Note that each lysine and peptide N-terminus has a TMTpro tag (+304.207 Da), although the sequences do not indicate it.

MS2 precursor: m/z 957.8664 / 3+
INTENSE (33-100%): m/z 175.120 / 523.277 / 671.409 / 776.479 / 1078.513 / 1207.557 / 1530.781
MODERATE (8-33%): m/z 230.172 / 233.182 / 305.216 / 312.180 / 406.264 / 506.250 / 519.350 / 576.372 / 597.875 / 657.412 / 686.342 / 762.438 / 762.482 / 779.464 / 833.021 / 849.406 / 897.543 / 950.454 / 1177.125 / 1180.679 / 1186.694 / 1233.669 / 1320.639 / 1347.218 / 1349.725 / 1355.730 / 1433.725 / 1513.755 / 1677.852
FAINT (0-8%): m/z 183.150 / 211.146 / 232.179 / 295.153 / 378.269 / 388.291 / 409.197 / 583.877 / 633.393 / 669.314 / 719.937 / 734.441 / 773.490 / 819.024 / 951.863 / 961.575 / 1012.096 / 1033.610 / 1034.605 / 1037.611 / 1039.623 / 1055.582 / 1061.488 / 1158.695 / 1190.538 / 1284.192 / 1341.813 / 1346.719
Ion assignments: 175.12 = y1, 312.18 = y2, 523.28 = y4, 686.34 = y5, 849.41 = y6, 950.45 = y7, 1078.51 = y8, 1207.56 = y9, 1320.64 = y10, 1433.73 = y11, 1530.78 = y12, 1677.85 = y13, 1055.58 = y14²⁺, 1177.13 = y17²⁺, 1233.67 = y18²⁺, 406.26 = b1, 519.35 = b2, 576.37 = b3, 633.39 = b4, 762.44 = b5, 597.88 = b6²⁺, 1341.81 = b7, 671.41 = b7²⁺, 719.94 = b8²⁺, 776.48 = b9²⁺, 833.02 = b10²⁺, 897.54 = b11²⁺, 961.58 = b12²⁺, 1012.10 = b13²⁺, 295.15 = y2-NH3, 409.20 = y3-NH3, 506.25 = y4-NH3, 669.31 = y5-NH3, 1061.49 = y8-NH3, 1190.54 = y9-NH3, 1513.76 = y12-NH3, 378.27 = a1, 734.44 = a5, 951.86 = parent-H2O³⁺, 183.15 = PL-CO internal, 211.15 = PL internal, 305.22 = whole tag
Leading candidate: TLGGEKFPLIEQTYYPNHR [0.99]
Elemental formula: C120[13C]14H205N29[15N]4O36 | Precursor mass error: +6.9 ppm | Matched intensity: 78% | From protein: Synapsin-2 (Syn2, Q64332) | Position in protein: 239-257 | Neutral mass: 2870.577 Da

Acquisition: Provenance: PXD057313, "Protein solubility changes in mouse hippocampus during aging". The specimen is from Mus musculus. Sample conditions: run type: fraction series; material: hippocampus; fraction: 10. Digestion of the proteins employed trypsin. Mass spectrometer: Orbitrap Exploris 480. Fragmentation method: HCD.